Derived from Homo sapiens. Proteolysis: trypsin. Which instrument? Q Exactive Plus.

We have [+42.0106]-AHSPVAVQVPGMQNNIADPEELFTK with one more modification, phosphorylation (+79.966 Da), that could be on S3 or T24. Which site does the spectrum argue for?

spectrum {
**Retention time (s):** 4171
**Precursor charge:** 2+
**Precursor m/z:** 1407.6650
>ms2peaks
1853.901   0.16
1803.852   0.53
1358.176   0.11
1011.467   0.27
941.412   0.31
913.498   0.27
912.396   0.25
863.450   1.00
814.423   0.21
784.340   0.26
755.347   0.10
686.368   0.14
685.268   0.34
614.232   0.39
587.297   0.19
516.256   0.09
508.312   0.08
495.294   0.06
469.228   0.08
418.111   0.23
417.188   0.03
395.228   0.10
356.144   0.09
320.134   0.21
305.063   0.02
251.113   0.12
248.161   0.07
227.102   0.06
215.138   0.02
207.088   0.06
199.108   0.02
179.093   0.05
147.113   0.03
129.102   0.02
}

When tested against b5 at 614.232, y7 at 863.450 and y16 at 1803.852, the placement at S3 holds and the placement at T24 does not. Site assignment: S3 ([+42.0106]-AHS[+79.9663]PVAVQVPGMQNNIADPEELFTK).

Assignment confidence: confident, 99%
Identified fragments:
863.450,y7
1803.852,y16
614.232,b5
685.268,b6
1011.467,b9
784.340,b7
912.396,b8
418.111,b3
320.134,b3-H3PO4
814.423,b8-H3PO4
587.297,b6-H3PO4
1853.901,b18-H3PO4
251.113,b2
395.228,y3
516.256,b5-H3PO4
356.144,PEE internal
508.312,y4
469.228,PEEL internal
248.161,y2
495.294,PVAVQ internal
227.102,PE internal
417.188,b4-H3PO4
147.113,y1
129.102,y1-H2O
199.108,PE-CO internal
305.063,HS[+79.9663] internal